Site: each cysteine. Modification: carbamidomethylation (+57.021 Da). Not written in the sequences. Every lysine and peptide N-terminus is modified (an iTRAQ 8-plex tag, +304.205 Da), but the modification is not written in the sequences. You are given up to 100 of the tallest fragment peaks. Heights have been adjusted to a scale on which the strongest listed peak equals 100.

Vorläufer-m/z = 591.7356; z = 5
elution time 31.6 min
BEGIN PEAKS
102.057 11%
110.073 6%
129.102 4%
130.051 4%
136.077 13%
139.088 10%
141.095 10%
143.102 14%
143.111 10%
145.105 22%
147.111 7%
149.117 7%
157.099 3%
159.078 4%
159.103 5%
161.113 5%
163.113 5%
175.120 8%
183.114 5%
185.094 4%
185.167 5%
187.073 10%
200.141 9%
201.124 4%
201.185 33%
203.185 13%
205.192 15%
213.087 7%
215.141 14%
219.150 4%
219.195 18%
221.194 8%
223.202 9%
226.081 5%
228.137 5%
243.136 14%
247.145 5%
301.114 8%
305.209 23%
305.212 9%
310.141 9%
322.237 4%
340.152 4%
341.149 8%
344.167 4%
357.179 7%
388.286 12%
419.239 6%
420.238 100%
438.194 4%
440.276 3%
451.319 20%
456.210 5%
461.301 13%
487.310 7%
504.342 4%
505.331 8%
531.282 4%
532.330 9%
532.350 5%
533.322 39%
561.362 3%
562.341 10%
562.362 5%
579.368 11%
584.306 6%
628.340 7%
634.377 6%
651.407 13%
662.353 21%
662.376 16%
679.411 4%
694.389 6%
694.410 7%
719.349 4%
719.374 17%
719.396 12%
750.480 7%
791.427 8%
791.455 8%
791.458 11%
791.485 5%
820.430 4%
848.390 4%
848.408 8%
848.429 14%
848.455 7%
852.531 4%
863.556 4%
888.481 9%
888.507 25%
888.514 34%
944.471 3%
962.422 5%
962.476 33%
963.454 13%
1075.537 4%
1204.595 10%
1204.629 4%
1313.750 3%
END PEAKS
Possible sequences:
* DLEGENIEIVFAKPPDQK (very strong)
Formula: C112[13C]21H216N31[15N]3O40
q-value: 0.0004
Protein match: Synaptotagmin binding cytoplasmic RNA interacting protein (SYNCRIP, A0ABI7Y5X3)
Residues: 407-424
Taxon: Felis catus
Observed mass: 2953.642 Da
Assigned peaks: y1 = 451.32; y2 = 579.37; y3 = 694.41; y4 = 791.46; y5 = 888.51; b1 = 420.24; b2 = 533.32; b3 = 662.38; b4 = 719.40; b5 = 848.43; b6 = 962.48; b8 = 1204.60; y2-H2O = 561.36; y2-NH3 = 562.34; b6-H2O = 944.47; a2 = 505.33; a3 = 634.38; a5 = 820.43; internal GEN = 301.11; internal PPD = 310.14; internal ENI = 357.18; internal PPDQ = 438.19; internal FAK = 651.41; internal VFAK = 750.48; cleaved tag = 305.21

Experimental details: Organism of origin: Felis catus. The protein sample was treated with trypsin for digestion. Instrument = TripleTOF 5600.